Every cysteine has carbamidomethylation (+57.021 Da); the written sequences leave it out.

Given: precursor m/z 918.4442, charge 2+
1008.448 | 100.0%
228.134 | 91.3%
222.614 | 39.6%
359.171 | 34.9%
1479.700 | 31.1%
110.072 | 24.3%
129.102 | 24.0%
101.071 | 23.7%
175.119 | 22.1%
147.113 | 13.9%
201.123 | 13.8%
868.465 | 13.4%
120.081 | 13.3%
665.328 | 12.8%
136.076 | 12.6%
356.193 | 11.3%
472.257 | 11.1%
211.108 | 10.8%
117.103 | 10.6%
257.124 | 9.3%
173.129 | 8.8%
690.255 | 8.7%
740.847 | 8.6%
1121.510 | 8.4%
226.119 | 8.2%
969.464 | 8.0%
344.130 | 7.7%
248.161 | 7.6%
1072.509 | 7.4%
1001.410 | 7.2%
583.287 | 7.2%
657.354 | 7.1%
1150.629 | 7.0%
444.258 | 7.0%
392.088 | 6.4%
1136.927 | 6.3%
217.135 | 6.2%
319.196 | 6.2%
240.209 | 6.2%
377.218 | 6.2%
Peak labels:
ion	m/z
immonium Q	101.071
immonium F	120.081
y1-H2O	129.102
y1	147.113
b2-NH3	211.108
int. QP	226.119
b2	228.134
y2	248.161
int. QQ	257.124
y3	319.196
int. PMD	344.130
b3	356.193
int. PFN	359.171
int. PFNL	472.257
b5-NH3	583.287
y6	665.328
int. PMDSCV	690.255
y9	1008.448
y13	1479.700
Proposed sequence: VQQPFNLPMDSCVATK at M+1
Chance of being right: 90%
Theoretical neutral mass: 1833.8753 Da | Intensity explained: 65% | Protein: Paired box protein Pax-8 (PAX8, Q06710) | Species: Homo sapiens

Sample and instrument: The sample was obtained from Homo sapiens. Sample details: material: kidney tissue; method: LC-MS/MS, Q Exactive HF. The digesting enzyme was trypsin. For these spectra the fragmentation method was HCD.